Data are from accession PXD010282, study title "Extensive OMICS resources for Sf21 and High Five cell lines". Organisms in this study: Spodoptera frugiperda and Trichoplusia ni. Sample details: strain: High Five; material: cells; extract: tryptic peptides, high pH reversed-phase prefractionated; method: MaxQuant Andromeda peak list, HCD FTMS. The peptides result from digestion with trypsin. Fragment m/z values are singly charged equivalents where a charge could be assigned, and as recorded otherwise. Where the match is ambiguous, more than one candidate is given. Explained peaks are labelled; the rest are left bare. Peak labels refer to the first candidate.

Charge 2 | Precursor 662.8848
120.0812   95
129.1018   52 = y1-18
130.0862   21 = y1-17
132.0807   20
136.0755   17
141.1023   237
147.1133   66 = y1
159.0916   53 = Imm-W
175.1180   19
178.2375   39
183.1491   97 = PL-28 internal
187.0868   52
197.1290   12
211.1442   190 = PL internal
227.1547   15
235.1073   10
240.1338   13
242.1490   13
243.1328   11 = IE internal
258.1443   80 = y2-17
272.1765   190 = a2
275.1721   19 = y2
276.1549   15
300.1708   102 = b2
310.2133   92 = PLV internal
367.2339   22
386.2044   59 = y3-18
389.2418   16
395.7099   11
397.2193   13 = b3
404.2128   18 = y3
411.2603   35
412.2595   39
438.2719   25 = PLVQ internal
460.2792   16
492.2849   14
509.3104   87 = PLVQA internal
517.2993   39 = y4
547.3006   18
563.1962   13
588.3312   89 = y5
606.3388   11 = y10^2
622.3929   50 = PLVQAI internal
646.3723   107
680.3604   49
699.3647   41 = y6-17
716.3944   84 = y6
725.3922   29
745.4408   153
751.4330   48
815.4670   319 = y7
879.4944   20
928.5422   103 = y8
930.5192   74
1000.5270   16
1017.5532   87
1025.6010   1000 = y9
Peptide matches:
* IWPLVQAIEQK (almost certain)
Molecular formula: C63H101N15O16
Theoretical neutral mass: 1323.7551 Da
Mass error: -0.0 ppm
Share of listed intensity explained: 69%
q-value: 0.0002
From protein: Uncharacterized protein LOC113494126 isoform X1 (LOC113494126, A0A7E5VIJ3)
Location: 5280-5290
Order not shown by the fragments: none